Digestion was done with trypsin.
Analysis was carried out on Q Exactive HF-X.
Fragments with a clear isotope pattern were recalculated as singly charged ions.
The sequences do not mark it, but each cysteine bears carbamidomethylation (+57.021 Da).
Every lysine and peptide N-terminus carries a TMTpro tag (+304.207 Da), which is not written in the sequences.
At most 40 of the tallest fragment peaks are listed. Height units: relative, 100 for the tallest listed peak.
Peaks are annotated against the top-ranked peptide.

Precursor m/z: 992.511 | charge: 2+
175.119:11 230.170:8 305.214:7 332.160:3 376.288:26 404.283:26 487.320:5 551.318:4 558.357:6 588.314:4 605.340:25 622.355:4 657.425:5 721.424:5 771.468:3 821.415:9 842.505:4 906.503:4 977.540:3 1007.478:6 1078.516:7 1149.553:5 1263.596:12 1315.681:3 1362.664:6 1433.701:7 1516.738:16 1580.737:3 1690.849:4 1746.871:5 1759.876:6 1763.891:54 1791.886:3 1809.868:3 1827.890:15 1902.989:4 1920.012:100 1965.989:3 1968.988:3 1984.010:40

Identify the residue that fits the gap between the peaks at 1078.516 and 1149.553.
For a gap of 71.037, the match is alanine (A), with residue mass 71.037.

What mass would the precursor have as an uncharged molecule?
Computed: 1983.007 Da. Method: (m/z − 1.00728) × 2.

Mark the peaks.
1984.010  precursor
404.283  b1
376.288  a1
605.340  y5
1516.738  y15-CH4SO
1263.596  y12
175.119  y1
821.415  y7
305.214  tag ion
1078.516  y10
1433.701  y14
1362.664  y13
1007.478  y9
558.357  b3-CH4SO
657.425  b4-CH4SO
487.320  b2-CH4SO
1149.553  y11
721.424  b4
622.355  b3
906.503  b6
588.314  y5-NH3
551.318  b2
842.505  b6-CH4SO
1315.681  b11-CH4SO
771.468  b5-CH4SO
1791.886  b15-H2O
977.540  b7
1580.737  y15
332.160  int(PAY)

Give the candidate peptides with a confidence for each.
VM[Oxidation]AVNAAGESEPAYVR
Confidence in the match: near certain